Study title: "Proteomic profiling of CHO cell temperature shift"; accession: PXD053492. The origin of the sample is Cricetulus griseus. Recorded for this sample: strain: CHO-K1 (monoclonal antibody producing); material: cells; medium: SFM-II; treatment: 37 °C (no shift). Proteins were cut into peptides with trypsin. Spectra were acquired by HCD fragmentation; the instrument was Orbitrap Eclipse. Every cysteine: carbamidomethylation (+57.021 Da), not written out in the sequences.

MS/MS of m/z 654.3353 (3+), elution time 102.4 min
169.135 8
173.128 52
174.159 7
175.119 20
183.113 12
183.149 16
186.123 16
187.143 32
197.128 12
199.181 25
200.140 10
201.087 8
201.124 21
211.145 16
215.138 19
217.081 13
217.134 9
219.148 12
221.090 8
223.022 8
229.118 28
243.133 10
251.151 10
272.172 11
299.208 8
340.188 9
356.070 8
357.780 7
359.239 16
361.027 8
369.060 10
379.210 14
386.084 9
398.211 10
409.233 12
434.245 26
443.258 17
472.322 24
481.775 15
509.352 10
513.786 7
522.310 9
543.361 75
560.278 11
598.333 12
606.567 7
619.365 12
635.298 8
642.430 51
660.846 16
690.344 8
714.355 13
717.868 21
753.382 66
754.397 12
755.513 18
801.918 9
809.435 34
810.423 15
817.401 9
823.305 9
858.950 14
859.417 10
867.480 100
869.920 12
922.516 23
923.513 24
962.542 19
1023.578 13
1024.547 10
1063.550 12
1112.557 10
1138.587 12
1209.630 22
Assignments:
y1	175.119
y2	272.172
y3	409.233
y4	522.310
y7	867.480
y7++	434.245
y9	1023.578
y10	1138.587
y13++	714.355
b2	201.124
b2-H2O	183.113
a2	173.128
Candidate sequences:
- SLYGISAMDGVPFTLHPR - 0.99
Monoisotopic mass: 1959.9877 Da
Mass error: -1.8 ppm
Explained intensity: 23%
Backbone bonds with an ion: 9 of 17
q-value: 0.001
Residues whose order the peaks leave open: S1-L2, Y3-I5, S6-M8, G10-V11, P12-T14